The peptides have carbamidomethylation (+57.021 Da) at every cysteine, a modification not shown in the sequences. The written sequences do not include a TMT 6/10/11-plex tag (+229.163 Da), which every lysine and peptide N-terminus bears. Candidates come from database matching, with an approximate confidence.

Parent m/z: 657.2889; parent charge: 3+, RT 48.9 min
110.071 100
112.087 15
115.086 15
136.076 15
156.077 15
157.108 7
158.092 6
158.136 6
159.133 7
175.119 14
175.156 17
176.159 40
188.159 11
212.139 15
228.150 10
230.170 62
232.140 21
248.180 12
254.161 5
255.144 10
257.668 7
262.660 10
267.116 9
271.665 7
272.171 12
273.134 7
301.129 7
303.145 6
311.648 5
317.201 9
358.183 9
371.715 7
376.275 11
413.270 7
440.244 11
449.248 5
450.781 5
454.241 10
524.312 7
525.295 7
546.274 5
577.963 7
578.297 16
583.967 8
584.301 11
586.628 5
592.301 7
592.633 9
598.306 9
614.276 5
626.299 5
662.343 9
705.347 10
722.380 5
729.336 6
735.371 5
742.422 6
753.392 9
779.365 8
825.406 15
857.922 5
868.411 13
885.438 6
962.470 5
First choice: S[+79.9663]RS[+79.9663]PMHYMYRPR [90%]; SRS[+79.9663]PMHY[+79.9663]MYRPR [5%]
Elemental formula: C76[13C]4H127N24[15N]O25P2S2 | Protein match: Zinc finger protein 638 (ZNF638, Q14966) | Protein positions: 508-519 | Organism: Homo sapiens | Order not fixed by the main ion series: S1-H6, M8-R10
Interpreted peaks under the best match:
ion	m/z
imm(H)	110.071
tag ion	230.170
imm(Y)	136.076
imm(R-NH3)	112.087
y1	175.119
y6-NH3	868.411
y2	272.171
b2-H3PO4++	228.150
y5-NH3	705.347
y2-NH3	255.144
y1-H2O	157.108
y1-NH3	158.092
y6	885.438
b3-H3PO4++	311.648
y5	722.380
y2-H2O	254.161
YMYR internal	614.276

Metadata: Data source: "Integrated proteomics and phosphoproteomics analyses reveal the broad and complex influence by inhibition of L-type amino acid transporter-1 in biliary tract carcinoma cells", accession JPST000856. Taxonomy: Homo sapiens. Four biliary tract cancer cell lines were treated with the LAT1-specific inhibitor JPH203 to examine changes in protein expression and phosphorylation signalling. Treated and control samples of each cell line were labelled with tandem mass tags and analysed as whole proteome and as IMAC-enriched phosphoproteome, each labelled set split into several fractions. Sample conditions: strain: KKU-100; material: biliary tract cancer cells; extract: IMAC phosphopeptide enrichment. Digested with trypsin. What were the spectra measured on? Q Exactive.